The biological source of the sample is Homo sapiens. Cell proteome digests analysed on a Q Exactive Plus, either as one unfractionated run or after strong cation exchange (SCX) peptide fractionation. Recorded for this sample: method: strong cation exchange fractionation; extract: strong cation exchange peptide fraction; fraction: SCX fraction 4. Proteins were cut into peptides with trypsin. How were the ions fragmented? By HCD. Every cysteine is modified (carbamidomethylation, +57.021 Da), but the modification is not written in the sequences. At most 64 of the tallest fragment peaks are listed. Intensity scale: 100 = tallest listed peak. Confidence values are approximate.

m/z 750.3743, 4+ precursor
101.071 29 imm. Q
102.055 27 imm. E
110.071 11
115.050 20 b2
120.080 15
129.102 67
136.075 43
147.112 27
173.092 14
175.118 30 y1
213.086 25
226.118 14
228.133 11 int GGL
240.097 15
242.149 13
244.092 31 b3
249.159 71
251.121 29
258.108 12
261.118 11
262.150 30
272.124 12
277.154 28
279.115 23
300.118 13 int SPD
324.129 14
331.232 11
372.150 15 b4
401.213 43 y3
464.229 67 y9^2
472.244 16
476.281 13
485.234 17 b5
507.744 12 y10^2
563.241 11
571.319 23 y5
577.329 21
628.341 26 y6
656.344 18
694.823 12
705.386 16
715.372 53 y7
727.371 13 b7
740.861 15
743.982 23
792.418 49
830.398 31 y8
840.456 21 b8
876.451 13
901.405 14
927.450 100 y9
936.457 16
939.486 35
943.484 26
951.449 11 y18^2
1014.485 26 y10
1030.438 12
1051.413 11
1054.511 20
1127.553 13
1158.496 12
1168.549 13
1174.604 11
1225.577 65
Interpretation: GGEQINKIQQDSGCKVQISPDSGGLPER isolated at M+1 (0.90)
Calculated mass: 2996.4622 Da; Protein: Far upstream element-binding protein 2 (KHSRP, Q92945); Taxon: Homo sapiens
Probable second peptide in the scan: LYGNDFSQTTISR (2+), giving 262.150: y2, 277.154: b2, 476.281: y4, 563.241: b5, 577.329: y5, 705.386: y6, 792.418: y7, 939.486: y8, 1054.511: y9, 1168.549: y10, 1225.577: y11